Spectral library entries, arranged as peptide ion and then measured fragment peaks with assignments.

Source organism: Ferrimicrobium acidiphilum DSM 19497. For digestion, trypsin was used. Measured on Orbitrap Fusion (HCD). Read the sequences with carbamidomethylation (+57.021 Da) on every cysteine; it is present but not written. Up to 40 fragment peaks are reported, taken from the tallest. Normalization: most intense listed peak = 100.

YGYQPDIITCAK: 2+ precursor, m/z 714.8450
    136.076 31.91 (imm(Y))
    181.097 5.36
    193.097 3.81 (a2)
    213.087 1.25 (internal PD)
    218.150 1.34 (y2)
    221.092 8.31 (b2)
    275.103 1.43
    292.130 12.04 (internal YQ)
    326.172 2.95 (internal PDI)
    339.135 2.27
    349.152 4.57 (internal GYQ)
    378.182 5.51 (y3)
    384.157 11.97 (b3)
    401.183 10.52
    409.209 2.39
    437.205 1.18
    439.257 1.45 (internal PDII)
    459.243 3.61 (y8++)
    479.230 13.68 (y4)
    484.221 2.15 (a4)
    512.216 6.87 (b4)
    514.267 8.60 (y9-H2O++)
    522.293 1.31
    540.306 1.32 (internal PDIIT)
    550.290 1.09
    592.314 8.66 (y5)
    596.292 1.05 (y10-NH3++)
    682.325 1.01
    700.336 1.51 (internal PDIITC)
    705.399 7.37 (y6)
    771.375 1.87
    820.426 4.56 (y7)
    899.465 2.13 (y8-H2O)
    917.478 100.00 (y8)
    1027.526 1.88 (y9-H2O)
    1028.512 10.99 (y9-NH3)
    1045.537 4.92 (y9)
    1208.602 1.57 (y10)
    1248.594 1.86 (y11-NH3)
    1265.620 4.32 (y11)
Assignment confidence: almost certain

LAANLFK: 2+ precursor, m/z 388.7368
    86.096 100.00 (imm(L/I))
    87.055 3.07 (imm(N))
    120.080 4.40 (imm(F))
    129.054 2.06
    129.102 7.32 (y1-H2O)
    130.086 4.51 (y1-NH3)
    147.112 9.56 (y1)
    157.133 30.44 (a2)
    175.119 3.47
    185.128 16.47 (b2)
    185.999 1.51
    186.087 17.33 (internal AN)
    199.181 3.50
    200.139 2.70 (internal NL-CO)
    206.151 1.60
    206.501 1.42
    218.150 1.90
    228.134 2.53 (internal NL)
    233.165 3.94
    257.124 20.79 (internal AAN)
    261.161 2.28 (y4++)
    276.170 2.74 (y2-H2O)
    294.181 29.52 (y2)
    299.171 16.94 (internal ANL)
    325.188 2.05
    342.213 10.84 (a4)
    370.209 14.43 (b4)
    375.205 2.95 (internal NLF)
    401.218 3.10
    407.265 8.73 (y3)
    472.257 3.27
    483.301 1.90
    493.239 3.07
    504.278 3.57 (y4-NH3)
    521.309 8.42 (y4)
    548.264 3.29
    549.268 6.17
    551.261 2.12
    592.346 41.36 (y5)
    663.382 57.52 (y6)
Assignment confidence: almost certain

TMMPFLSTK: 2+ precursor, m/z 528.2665
    104.053 7.45 (imm(M))
    110.071 2.73
    120.080 1.73 (imm(F))
    143.119 1.36
    157.097 26.64
    173.409 2.42
    199.181 2.03
    205.079 2.71
    205.101 49.98 (a2)
    223.157 5.80
    227.175 2.33
    233.096 46.95 (b2)
    235.092 2.49
    251.151 9.36
    322.188 8.30
    335.194 5.09 (y3)
    346.222 3.19
    346.703 9.91 (y6++)
    358.214 2.51 (internal PFL)
    364.138 3.15 (b3)
    376.165 2.41
    391.216 1.68
    412.224 9.94 (y7++)
    427.724 1.97
    445.243 2.70 (internal PFLS)
    448.279 6.05 (y4)
    576.284 2.22
    595.348 6.18 (y5)
    601.332 6.90
    617.828 3.28
    618.334 4.39
    651.688 2.34
    657.396 4.44
    674.387 2.93 (y6-H2O)
    692.400 100.00 (y6)
    734.429 2.29
    805.457 16.99
    823.441 76.51 (y7)
    918.535 4.10
    954.482 3.26 (y8)
Assignment confidence: almost certain

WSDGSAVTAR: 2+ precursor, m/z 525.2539
    130.065 18.53
    132.081 10.17
    156.081 3.62
    159.092 76.32 (imm(W))
    170.060 13.51
    175.119 9.17 (y1)
    200.140 5.01
    228.114 7.12
    229.098 6.52
    246.124 7.35 (a2)
    246.156 5.23 (y2)
    257.092 19.04
    274.120 11.01 (b2)
    330.178 3.56 (y3-NH3)
    347.204 23.39 (y3)
    354.107 6.36
    372.120 7.36
    446.273 22.03 (y4)
    447.271 3.39
    470.170 4.75
    498.164 7.89
    502.745 7.24
    507.737 9.29
    515.757 6.03
    516.178 3.96
    516.742 8.47 (p-NH3++)
    517.311 28.05 (y5)
    569.200 5.46
    604.341 14.37 (y6)
    620.297 6.45
    661.364 55.81 (y7)
    674.312 5.79
    749.334 3.30
    758.381 4.19 (y8-H2O)
    776.390 95.75 (y8)
    845.410 10.81 (y9-H2O)
    863.421 100.00 (y9)
    873.398 4.56
    918.427 5.91
    919.448 3.69
Assignment confidence: almost certain